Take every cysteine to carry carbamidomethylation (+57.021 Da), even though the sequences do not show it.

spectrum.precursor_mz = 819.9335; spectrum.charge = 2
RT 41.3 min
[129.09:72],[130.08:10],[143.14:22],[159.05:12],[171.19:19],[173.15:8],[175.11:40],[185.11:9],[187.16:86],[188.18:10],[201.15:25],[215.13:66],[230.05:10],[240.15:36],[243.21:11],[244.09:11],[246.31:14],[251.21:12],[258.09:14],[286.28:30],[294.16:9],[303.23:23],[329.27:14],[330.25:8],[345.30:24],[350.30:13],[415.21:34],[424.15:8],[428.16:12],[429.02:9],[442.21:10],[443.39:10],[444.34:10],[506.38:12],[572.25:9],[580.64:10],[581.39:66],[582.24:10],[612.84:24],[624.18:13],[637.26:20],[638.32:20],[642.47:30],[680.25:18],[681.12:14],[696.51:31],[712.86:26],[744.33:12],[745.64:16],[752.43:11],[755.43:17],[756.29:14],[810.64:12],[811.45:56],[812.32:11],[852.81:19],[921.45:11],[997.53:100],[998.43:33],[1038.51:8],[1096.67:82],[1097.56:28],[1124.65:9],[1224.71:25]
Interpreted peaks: y1 +R 175.11, y2 +A 246.31, y3 +V 345.30, y4 +V 444.34, y5 +H 581.39, y6 +D 696.51, y7 +D 811.45, y8 +W 997.53, y9 +V 1096.67, y10 +K 1224.71, y10++ 612.84, b2 +TL 215.13, b3 +A 286.28, b4 +E 415.21, b6 +KV 642.47, a2 187.16, W immonium 159.05, y5 iso1 582.24, y7 iso1 812.32, y8 iso1 998.43, y9 iso1 1097.56
Putative peptide: TLAEKVWDDHVVAR - 99%
PTMs: none | Elemental formula: C73H115N21O22 | Monoisotopic mass: 1637.8526 Da | Explained intensity: 55% | Bonds covered: 12 of 13 | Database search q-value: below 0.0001 | Source protein: 3-isopropylmalate dehydratase large subunit (leuC, A0QUY9) | Position in protein: 13-26 | Protein's organism: Mycolicibacterium smegmatis

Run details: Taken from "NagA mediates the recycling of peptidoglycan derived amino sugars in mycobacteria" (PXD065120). The biological source of the sample is Mycolicibacterium smegmatis. Sample conditions: material: whole cells; medium: Middlebrook 7H9; time: mid-exponential phase (OD600 0.8); genotype: wild type. Proteins were proteolysed with trypsin. The instrument used was Orbitrap Fusion. Fragment m/z values are accurate only to about 0.5.